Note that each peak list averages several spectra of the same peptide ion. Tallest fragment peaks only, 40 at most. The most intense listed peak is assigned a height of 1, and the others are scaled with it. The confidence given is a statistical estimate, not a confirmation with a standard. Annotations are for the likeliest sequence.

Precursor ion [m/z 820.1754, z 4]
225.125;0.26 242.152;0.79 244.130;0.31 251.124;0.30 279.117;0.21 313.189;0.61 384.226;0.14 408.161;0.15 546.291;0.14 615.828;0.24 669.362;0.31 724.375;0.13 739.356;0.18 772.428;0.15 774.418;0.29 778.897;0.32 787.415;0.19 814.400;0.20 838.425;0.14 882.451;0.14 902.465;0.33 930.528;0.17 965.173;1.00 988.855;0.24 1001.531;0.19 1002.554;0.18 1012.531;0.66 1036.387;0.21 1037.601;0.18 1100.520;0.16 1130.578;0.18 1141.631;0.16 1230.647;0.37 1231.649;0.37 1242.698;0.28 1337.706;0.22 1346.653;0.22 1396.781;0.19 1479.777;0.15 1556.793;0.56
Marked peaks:
- 546.291: y4
- 902.465: y7 +QEV
- 1001.531: y8 +V
- 1130.578: y9 +E
- 1346.653: y11 +SE
- 1556.793: y13 +PL
- 778.897: y13^2
- 242.152: b2 +LQ
- 313.189: b3 +A
- 384.226: b4 +A
- 225.125: b2-17
Best hit: LQAAPEEDLR[+0.9840]PTLTGKPLSEEVQEVLEER
Chance of being right: 90%
Calculated monoisotopic mass: 3276.6725 Da; Bonds covered: 9 of 28; Species: Escherichia coli; Order not fixed by the main ion series: L1-Q2, P5-K16, P17-L18, S19-E20, Q23-V25, L26-R29

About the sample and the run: The sample is from Escherichia coli. The experiment used HCD for fragmentation.